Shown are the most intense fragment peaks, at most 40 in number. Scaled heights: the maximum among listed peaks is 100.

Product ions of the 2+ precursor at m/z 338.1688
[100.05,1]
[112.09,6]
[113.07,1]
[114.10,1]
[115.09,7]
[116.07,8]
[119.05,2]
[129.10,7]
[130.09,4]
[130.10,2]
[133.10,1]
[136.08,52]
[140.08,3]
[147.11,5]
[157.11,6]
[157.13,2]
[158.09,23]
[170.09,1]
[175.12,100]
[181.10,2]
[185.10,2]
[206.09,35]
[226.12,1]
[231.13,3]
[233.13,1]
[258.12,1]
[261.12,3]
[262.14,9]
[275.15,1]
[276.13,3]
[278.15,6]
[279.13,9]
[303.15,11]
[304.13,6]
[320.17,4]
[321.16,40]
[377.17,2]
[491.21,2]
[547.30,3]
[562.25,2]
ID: IAGGN[Deamidated]DK (85%) / another sequence or form (15%)
Mods: deamidation on N5
Molecular formula: C27H46N8O12
Bonds covered: 5 of 6
Order not fixed by the main ion series: none
Identified fragments: 129.10 is y1-H2O; 130.09 is y1-NH3; 147.11 is y1; 157.13 is a2; 262.14 is y2; 377.17 is y3; 491.21 is y5; 562.25 is y6

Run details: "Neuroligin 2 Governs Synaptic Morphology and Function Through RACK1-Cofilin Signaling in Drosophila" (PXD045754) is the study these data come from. The sample originates from Drosophila melanogaster. Pull-down of protein complexes from Drosophila adult head lysates with GFP-Trap agarose or GST antibody plus Protein A/G agarose; trypsin digestion; LC-MS/MS on Q Exactive; searched against UniProt Drosophila proteins. Experimental condition: extract: affinity pull-down. Protein cleavage by trypsin. The peptide ions were fragmented by HCD; the mass spectrometer was Q Exactive.